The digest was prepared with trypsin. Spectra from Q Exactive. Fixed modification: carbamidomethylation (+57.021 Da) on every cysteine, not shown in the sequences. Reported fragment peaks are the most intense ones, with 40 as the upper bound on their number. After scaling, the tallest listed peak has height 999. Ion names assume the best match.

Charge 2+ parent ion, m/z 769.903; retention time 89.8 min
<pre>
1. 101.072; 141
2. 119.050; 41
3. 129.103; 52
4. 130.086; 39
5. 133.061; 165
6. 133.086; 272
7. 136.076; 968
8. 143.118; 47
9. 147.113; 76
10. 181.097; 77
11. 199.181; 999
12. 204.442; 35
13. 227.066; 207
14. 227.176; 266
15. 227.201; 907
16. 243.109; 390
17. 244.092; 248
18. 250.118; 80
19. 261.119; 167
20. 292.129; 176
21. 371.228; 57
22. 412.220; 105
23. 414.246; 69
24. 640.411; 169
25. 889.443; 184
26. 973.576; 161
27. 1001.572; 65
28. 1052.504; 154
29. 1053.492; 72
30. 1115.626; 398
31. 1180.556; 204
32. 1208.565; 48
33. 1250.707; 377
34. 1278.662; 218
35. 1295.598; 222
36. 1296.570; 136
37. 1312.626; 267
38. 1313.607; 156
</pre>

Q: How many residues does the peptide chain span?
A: 13 amino acid residues.

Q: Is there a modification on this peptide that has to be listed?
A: No, nothing to report.

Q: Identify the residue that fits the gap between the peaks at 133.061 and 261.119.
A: The difference is 128.058, which corresponds to glutamine (Q), residue mass 128.059.

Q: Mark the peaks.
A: 133.061 = y1+, 261.119 = y2+, 1312.626 = y11+, 227.176 = b2+, 371.228 = b4+, 640.411 = b6+, 1001.572 = b9+, 1115.626 = b10+, 1278.662 = b11+, 243.109 = y2-H2O+, 244.092 = y2-NH3+, 1208.565 = y10-NH3+, 1295.598 = y11-NH3+, 199.181 = a2+, 973.576 = a9+, 292.129 = int. YQ, 414.246 = int. SGLR, 101.072 = imm. Q, 136.076 = imm. Y

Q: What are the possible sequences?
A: IISGLRPTYNYQN
Estimated confidence: 99%